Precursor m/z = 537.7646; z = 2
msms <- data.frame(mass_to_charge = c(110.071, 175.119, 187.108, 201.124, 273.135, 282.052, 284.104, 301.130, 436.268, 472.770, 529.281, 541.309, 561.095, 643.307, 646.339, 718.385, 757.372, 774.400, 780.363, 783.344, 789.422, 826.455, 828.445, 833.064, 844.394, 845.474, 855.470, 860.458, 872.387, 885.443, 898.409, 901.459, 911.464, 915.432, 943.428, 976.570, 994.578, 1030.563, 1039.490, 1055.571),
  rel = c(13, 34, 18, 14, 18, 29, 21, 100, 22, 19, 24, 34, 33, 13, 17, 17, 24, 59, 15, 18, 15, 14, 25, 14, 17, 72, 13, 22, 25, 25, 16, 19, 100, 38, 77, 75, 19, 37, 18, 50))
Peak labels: H immonium 110.071, a2 273.135, b2 301.130, y6 646.339, y7-NH3 757.372, y7 774.400, b6-H2O 783.344, a7 844.394, b7 872.387, y8 911.464, a8 915.432, b8 943.428
Suggested sequence: YHQDKEAAI, 0.99
Molecular formula: C47H71N13O16
Monoisotopic mass: 1073.5142 Da
Matched intensity: 41%
Bond coverage: 5 of 8
From protein: Phosphatidylinositol-3,5-bisphosphate 3-phosphatase MTMR6 (MTMR6, Q9Y217)
Residues: 192-200
Taxon: Homo sapiens
Neutral mass: 1073.515 Da
Stretches of unproven order: D4-A7

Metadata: The biological source of the sample is Homo sapiens. Frozen tumour tissue was homogenised and lysed in CHAPS. MHC I complexes were immunoprecipitated with W6/32, eluted with acid and peptides desalted on C18 stage tips. Runs used a nanoLC Aurora 25 cm C18 column with a 106 min gradient on an Orbitrap Ascend in DDA mode. Sample conditions: material: primary tumor tissue (colon); clinical group: colorectal adenocarcinoma; extract: HLA class I peptides (W6/32 immunoprecipitation). The peptides were measured without protease digestion. Acquisition instrument: Orbitrap Ascend.